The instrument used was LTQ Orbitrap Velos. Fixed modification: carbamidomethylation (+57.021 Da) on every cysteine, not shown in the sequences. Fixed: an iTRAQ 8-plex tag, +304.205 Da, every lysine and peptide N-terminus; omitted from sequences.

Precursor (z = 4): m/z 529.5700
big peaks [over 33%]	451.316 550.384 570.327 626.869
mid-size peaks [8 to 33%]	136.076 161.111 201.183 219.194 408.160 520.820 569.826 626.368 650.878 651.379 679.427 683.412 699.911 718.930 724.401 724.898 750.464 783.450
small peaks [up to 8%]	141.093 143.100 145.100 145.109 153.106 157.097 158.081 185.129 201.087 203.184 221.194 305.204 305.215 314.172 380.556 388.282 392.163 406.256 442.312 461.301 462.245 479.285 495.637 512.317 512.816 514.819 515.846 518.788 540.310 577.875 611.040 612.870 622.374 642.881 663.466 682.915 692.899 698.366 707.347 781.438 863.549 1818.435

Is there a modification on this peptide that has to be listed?
No, none.

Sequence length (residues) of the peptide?
Residue count: 11.

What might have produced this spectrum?
TDADKIIAEVK (prob. 0.99)

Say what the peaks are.
185.13 (internal IA); 201.09 (internal AE); 305.22 (tag ion); 314.17 (internal IAE); 406.26 (b1); 451.32 (y1); 550.38 (y2); 570.33 (b5 2+); 626.87 (b6 2+); 679.43 (y3); 683.41 (b7 2+); 707.35 (b4); 718.93 (b8 2+); 750.46 (y4); 783.45 (b9 2+); 863.55 (y5)

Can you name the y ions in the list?
y1, y2, y3, y4 and y5.